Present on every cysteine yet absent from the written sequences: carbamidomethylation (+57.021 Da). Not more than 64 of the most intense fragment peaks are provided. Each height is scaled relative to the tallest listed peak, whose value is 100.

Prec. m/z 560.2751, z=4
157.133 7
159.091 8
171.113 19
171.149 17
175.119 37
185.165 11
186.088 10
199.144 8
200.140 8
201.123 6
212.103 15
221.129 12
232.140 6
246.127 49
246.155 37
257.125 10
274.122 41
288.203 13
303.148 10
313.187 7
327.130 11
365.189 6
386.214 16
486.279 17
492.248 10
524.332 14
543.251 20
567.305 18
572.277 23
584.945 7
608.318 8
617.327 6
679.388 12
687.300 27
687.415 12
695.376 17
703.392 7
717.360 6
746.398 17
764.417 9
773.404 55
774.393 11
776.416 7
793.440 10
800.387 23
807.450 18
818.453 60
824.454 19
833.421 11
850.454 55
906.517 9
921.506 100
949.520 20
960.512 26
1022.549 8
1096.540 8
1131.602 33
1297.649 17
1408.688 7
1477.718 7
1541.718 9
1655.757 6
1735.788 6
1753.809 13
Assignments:
175.12	y(1)
288.20	y(2)
524.33	y(4)
824.45	y(6)
921.51	y(7)
1022.55	y(8)
1297.65	y(10)
1541.72	y(12)
1655.76	y(13)
584.95	y(14)+++
274.12	b(2)
486.28	b(4)
1408.69	y(11)-H2O
1477.72	y(12)-CH4SO
1735.79	y(14)-NH3
246.13	a(2)
327.13	internal-PND
Potential peptides: {"CIIVPNDEM[+15.9949]QTPHYHVLR": "75%", "CIIVPNDQM[+15.9949]ETPHYHVLR": "20%"}
More than one peptide fits the precursor and some of the fragments.

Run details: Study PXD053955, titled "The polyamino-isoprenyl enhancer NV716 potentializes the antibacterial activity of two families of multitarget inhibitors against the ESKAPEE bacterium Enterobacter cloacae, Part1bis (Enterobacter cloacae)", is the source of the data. The sample was obtained from Enterobacter cloacae. Recorded for this sample: strain: ATCC 23355; material: cell lysate; extract: streptavidin enrichment of click-labelled proteins. Digest: trypsin. Instrument = Q Exactive Plus. Fragment m/z values are singly charged equivalents where a charge could be assigned, and as recorded otherwise.